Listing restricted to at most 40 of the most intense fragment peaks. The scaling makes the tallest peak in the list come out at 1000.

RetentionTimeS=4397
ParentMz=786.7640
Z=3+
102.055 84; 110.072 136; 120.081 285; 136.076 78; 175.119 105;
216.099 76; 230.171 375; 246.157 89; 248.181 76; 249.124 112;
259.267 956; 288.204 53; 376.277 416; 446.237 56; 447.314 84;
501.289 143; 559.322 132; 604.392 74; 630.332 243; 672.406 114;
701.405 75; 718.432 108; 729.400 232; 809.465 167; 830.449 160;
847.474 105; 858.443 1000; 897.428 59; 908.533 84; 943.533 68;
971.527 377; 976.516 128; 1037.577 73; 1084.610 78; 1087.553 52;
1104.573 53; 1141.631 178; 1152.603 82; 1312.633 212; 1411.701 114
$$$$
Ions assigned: 376.277 y1 | 604.392 y2 | 718.432 y3 | 847.474 y4 | 976.516 y5 | 1104.573 y6 | 501.289 b3 | 630.332 b4 | 729.400 b5 | 858.443 b6 | 971.527 b7 | 1084.610 b8 | 1141.631 b9 | 701.405 y3-NH3 | 830.449 y4-NH3 | 1087.553 y6-NH3 | 943.533 a7 | 102.055 imm. E | 230.171 cleaved tag
Best candidate: [+229.1629]-VGDEVEIIGLQEENK[+100.0160]K[+229.1629]
Est. probability: 90%
Share of listed intensity explained: 56%
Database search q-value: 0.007
Protein match: Elongation factor Tu (tuf, P33166)
Residues: 240-255
Taxon: Bacillus subtilis
Order not shown by the fragments: V1-D3

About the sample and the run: Organism: Bacillus subtilis PY79. The sample: strain: PY79; material: mature spores; extract: high pH reversed-phase peptide fraction; fraction: 1. The proteins were cleaved with trypsin. The instrument used was Orbitrap Fusion.